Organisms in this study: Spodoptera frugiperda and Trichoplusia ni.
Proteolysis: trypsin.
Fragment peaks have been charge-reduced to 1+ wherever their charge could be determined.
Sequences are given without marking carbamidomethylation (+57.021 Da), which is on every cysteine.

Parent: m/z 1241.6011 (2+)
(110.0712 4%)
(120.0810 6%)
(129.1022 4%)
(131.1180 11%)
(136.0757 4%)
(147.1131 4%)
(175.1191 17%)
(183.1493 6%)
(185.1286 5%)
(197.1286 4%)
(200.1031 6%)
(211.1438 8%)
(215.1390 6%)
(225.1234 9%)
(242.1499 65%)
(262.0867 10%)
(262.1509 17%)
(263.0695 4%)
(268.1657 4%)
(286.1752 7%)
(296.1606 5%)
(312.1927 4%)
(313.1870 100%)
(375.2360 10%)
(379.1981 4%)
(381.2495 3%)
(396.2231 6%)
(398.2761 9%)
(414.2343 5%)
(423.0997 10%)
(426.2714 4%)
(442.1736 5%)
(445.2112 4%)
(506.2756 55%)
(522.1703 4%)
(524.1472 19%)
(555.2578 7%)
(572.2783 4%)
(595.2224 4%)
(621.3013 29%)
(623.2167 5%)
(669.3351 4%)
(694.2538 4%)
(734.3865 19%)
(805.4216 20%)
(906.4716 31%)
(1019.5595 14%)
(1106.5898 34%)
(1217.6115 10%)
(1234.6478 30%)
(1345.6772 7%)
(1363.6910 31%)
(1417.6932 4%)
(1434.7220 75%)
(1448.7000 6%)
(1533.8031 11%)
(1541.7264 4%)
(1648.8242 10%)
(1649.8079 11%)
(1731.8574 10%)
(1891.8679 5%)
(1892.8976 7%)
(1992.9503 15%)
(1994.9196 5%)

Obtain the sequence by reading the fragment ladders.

Precursor (2+) at m/z 1241.6011: neutral mass 2481.188 Da.

Take water plus a proton (19.018) as the start and read the y series from the C-terminus:
y1 175.1191: +156.1013 = R
y2 262.1509: +87.0318 = S
y3 375.2360: +113.0851 = L/I
y4 506.2756: +131.0396 = M
y5 621.3013: +115.0257 = D
y6 734.3865: +113.0852 = L/I
y7 805.4216: +71.0351 = A
y8 906.4716: +101.0500 = T
y9 1019.5595: +113.0879 = L/I
y10 1106.5898: +87.0303 = S
y11 1234.6478: +128.0580 = Q
y12 1363.6910: +129.0432 = E
y13 1434.7220: +71.0310 = A
y14 1533.8031: +99.0811 = V
y15 1648.8242: +115.0211 = D
Last y -> MH+ (whole peptide): 833.37 = a gap, left open

The b-ion series, read from the N-terminus, with a start of 1.007 (one proton):
b2 242.1499: +241.1426 = a mass that would fit L/I + Q
b3 313.1870: +71.0371 = A
b4 426.2714: +113.0844 = L/I

Given the precursor mass, the b ion at 426.2714 and the y ion at 1648.8242 break bonds that are 408.11 apart: a gap, left open

That gives <gap 241.1426>AL<gap 408.11>DVAEQSLTALDMLSR; these steps do not settle the rest. L = Leu or Ile.

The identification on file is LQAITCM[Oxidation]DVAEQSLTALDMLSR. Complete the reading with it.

LQ weighs 241.143, for the gap of 241.1426.
TC[Carbamidomethyl]M[Oxidation] weighs 408.114, for the gap of 408.11.
Peptide mass: 2481.191 Da (calculated).

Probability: 0.99
Assigned peaks: 175.1191 is y1; 185.1286 is internal-AI; 197.1286 is internal-IT-H2O; 200.1031 is internal-QA; 215.1390 is internal-IT; 225.1234 is b2-NH3; 242.1499 is b2; 262.0867 is internal-TC; 262.1509 is y2; 263.0695 is internal-M[Oxidation]D; 268.1657 is internal-AIT-H2O; 286.1752 is internal-AIT; 296.1606 is b3-NH3; 313.1870 is b3; 375.2360 is y3; 398.2761 is a4; 414.2343 is internal-QAIT; 423.0997 is internal-CM[Oxidation]D; 426.2714 is b4; 506.2756 is y4; 522.1703 is internal-CM[Oxidation]DV; 524.1472 is internal-TCM[Oxidation]D; 621.3013 is y5; 669.3351 is b6-H2O; 734.3865 is y6; 805.4216 is y7; 906.4716 is y8; 1019.5595 is y9; 1106.5898 is y10; 1217.6115 is y11-NH3; 1234.6478 is y11; 1345.6772 is y12-H2O; 1363.6910 is y12; 1417.6932 is y13-NH3; 1434.7220 is y13; 1533.8031 is y14; 1648.8242 is y15; 1731.8574 is y16-CH4SO; 1992.9503 is y18-CH4SO